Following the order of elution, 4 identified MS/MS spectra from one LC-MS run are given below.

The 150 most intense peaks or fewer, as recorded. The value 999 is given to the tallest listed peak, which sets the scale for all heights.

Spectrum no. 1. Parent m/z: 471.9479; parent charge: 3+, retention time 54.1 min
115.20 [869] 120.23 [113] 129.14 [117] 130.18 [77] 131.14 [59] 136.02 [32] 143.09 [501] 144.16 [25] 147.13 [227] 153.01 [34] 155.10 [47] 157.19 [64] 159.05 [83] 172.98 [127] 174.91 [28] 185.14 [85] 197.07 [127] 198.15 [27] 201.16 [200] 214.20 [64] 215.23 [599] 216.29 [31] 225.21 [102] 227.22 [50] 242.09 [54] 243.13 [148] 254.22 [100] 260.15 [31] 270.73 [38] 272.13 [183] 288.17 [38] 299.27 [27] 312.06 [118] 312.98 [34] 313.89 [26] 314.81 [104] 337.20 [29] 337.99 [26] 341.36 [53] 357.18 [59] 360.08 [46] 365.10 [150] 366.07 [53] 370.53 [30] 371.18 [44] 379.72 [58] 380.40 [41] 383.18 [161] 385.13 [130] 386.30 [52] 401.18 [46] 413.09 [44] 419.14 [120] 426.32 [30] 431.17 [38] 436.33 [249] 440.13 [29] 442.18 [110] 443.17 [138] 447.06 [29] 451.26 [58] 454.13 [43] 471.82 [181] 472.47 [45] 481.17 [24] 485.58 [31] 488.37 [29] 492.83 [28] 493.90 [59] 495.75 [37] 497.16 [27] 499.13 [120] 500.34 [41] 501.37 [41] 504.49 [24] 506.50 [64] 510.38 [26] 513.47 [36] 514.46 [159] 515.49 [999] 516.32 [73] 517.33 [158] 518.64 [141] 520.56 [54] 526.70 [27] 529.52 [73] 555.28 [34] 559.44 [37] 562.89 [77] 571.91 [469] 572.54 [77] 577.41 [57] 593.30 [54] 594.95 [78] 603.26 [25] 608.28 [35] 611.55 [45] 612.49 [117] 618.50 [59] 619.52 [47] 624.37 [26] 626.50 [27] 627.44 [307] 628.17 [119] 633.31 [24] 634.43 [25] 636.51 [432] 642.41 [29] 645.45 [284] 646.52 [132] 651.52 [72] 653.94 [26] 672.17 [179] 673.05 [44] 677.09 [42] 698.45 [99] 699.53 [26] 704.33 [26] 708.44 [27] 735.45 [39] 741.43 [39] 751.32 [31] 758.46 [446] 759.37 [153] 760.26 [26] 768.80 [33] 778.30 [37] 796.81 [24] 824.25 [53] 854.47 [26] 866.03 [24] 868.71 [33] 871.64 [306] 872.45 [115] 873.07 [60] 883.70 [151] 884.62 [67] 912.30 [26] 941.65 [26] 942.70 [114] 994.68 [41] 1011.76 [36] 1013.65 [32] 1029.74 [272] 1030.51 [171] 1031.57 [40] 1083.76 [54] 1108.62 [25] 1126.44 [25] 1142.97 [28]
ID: AAEISAILKEQIK 99%
Fragment ions: 147.13 -> y1; 260.15 -> y2; 517.33 -> y4; 645.45 -> y5; 758.46 -> y6; 871.64 -> y7; 436.33 -> y7++; 942.70 -> y8; 1029.74 -> y9; 515.49 -> y9++; 571.91 -> y10++; 636.51 -> y11++; 672.17 -> y12++; 143.09 -> b2; 272.13 -> b3; 129.14 -> y1-H2O; 115.20 -> a2; 385.13 -> b4 or b8++; 627.44 -> y5-H2O or y11-H2O++; 646.52 -> y5 M+1; 759.37 -> y6 M+1; 872.45 -> y7 M+1

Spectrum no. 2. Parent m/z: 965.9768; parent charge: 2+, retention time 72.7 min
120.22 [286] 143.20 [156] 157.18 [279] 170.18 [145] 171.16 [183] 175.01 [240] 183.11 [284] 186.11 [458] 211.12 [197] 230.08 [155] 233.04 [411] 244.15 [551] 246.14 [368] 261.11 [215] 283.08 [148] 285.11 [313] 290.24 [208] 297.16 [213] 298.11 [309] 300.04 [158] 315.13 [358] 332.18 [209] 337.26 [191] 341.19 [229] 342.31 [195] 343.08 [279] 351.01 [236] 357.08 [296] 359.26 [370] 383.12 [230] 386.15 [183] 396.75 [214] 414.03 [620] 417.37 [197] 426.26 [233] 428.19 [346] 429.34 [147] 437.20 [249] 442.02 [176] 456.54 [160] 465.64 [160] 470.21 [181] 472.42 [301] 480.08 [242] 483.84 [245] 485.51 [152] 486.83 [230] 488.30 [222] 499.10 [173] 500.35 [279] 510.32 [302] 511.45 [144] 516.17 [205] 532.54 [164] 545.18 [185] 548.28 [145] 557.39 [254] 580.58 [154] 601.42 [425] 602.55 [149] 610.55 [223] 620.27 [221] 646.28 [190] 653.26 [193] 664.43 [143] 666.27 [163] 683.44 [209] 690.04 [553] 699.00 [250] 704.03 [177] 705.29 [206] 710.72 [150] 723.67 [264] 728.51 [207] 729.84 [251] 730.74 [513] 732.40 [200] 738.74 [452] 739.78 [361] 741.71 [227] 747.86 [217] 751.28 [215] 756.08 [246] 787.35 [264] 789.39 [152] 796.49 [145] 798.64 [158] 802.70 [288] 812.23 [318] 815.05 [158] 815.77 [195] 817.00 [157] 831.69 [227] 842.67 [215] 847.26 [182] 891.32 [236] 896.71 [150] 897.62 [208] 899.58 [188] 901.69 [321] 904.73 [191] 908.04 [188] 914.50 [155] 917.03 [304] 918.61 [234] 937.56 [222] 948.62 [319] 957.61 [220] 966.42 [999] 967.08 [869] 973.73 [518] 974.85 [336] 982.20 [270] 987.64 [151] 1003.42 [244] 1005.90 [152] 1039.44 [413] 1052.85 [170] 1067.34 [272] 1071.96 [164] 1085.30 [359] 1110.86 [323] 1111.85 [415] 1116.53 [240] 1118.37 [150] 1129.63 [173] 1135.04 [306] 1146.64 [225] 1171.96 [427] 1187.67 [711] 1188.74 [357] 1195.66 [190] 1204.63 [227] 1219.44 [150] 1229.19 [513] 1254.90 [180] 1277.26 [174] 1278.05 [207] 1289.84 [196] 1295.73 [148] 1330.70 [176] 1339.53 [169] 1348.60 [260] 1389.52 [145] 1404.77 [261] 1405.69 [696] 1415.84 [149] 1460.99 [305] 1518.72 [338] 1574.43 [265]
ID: VANELGC(cam)TNGWQEIIAR 90%
Fragment ions: 175.01 -> y1; 246.14 -> y2; 359.26 -> y3; 472.42 -> y4; 601.42 -> y5; 486.83 -> y8++; 1187.67 -> y10; 1404.77 -> y12; 171.16 -> b2; 285.11 -> b3; 143.20 -> a2; 386.15 -> a4; 602.55 -> y5 M+1; 1188.74 -> y10 M+1

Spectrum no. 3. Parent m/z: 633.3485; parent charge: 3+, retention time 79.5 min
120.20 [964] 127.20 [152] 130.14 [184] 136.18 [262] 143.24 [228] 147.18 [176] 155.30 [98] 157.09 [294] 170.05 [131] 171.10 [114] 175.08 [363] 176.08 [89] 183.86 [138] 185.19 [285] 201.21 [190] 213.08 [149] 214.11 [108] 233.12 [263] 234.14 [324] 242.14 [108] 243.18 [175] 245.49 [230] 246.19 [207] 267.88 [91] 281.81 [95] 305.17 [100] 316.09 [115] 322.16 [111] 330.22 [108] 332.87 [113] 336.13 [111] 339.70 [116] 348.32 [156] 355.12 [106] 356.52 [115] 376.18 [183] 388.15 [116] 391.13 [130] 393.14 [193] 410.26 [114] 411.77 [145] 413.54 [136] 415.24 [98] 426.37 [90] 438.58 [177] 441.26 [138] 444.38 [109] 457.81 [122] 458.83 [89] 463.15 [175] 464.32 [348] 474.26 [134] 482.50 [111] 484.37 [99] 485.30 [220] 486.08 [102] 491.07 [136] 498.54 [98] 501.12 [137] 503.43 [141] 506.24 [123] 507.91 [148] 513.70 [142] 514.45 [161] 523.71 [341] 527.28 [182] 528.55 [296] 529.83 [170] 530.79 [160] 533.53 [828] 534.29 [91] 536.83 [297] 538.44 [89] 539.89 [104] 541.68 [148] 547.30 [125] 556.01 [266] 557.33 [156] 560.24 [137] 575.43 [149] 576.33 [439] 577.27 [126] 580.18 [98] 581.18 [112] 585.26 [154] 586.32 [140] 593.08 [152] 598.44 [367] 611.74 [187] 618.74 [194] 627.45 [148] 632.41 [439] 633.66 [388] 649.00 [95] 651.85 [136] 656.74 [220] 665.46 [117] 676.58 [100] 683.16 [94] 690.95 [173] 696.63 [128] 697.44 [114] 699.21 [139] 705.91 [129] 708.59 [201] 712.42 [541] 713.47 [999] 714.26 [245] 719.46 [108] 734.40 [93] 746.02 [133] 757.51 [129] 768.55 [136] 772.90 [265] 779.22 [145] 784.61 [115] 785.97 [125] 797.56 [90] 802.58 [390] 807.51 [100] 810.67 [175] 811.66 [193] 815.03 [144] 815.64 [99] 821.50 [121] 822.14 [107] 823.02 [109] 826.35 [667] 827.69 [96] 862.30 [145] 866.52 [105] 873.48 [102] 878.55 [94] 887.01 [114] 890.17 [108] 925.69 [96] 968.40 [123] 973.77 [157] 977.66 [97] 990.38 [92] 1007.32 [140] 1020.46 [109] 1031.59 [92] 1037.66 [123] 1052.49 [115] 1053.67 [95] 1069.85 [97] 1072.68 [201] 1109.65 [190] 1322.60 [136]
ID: VRQTAVGVNFIDIYFR 99%
Fragment ions: 175.08 -> y1; 322.16 -> y2; 598.44 -> y4; 713.47 -> y5; 826.35 -> y6; 822.14 -> y14++; 712.42 -> b7; 1072.68 -> b10; 536.83 -> b10++; 485.30 -> y3 or b4; 120.20 -> immonium F; 136.18 -> immonium Y

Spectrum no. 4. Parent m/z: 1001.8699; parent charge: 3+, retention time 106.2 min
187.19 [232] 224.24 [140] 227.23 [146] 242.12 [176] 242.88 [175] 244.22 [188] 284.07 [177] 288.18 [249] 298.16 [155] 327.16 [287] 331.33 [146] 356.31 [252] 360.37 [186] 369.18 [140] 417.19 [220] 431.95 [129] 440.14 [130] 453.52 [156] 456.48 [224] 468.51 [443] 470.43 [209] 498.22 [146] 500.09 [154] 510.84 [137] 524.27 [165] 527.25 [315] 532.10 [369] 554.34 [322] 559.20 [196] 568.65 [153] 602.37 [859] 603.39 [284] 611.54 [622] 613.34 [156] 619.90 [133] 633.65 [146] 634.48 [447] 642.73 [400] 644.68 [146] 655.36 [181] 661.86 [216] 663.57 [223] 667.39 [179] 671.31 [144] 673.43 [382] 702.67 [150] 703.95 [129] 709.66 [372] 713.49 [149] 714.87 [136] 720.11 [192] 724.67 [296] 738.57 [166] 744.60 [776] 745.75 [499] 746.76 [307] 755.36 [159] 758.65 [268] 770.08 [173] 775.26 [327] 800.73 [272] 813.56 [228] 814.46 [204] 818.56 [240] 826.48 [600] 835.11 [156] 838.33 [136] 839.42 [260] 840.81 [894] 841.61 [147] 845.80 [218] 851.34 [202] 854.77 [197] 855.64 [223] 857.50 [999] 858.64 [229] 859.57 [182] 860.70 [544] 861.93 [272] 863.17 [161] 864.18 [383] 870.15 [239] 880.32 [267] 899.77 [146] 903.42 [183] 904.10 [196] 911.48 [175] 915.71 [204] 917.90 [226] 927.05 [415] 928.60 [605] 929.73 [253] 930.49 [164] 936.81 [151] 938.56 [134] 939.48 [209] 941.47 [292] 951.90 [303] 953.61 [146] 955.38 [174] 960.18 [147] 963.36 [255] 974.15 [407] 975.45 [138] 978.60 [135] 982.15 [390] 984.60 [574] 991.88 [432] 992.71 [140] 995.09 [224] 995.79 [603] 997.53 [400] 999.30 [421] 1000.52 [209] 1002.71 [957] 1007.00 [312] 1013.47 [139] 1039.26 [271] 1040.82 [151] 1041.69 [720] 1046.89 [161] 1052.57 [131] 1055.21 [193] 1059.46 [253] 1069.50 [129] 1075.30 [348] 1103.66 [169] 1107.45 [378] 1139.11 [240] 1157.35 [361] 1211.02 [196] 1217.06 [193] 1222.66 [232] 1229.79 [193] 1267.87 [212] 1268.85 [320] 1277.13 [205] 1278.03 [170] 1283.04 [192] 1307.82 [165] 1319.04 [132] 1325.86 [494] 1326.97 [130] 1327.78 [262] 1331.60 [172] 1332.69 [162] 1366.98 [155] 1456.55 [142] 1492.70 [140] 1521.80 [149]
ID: ASDDRPLALTLGDPSGIGPEIALAAWQLR 99%
Fragment ions: 288.18 -> y2; 602.37 -> y4; 673.43 -> y5; 744.60 -> y6; 857.50 -> y7; 928.60 -> y8; 1041.69 -> y9; 1267.87 -> y11; 634.48 -> y11++; 826.48 -> b8; 939.48 -> b9; 470.43 -> b9++; 1325.86 -> b13; 840.81 -> b17++; 982.15 -> b20++; 527.25 -> b5-H2O; 1157.35 -> b24-H2O++; 755.36 -> b7 or b15++; 1307.82 -> y12-NH3 or b13-H2O; 603.39 -> y4 M+1; 858.64 -> y7 M+1; 929.73 -> y8 M+1; 1326.97 -> b13 M+1

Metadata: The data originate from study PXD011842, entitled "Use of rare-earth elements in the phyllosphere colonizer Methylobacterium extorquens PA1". Sample: Methylorubrum extorquens PA1. Sample conditions: strain: PA1; material: bacterial cells. Proteins were digested with trypsin. Fragmentation was carried out by HCD, with Orbitrap Fusion as the instrument. Fragment masses are of low resolution, good to about 0.5 m/z.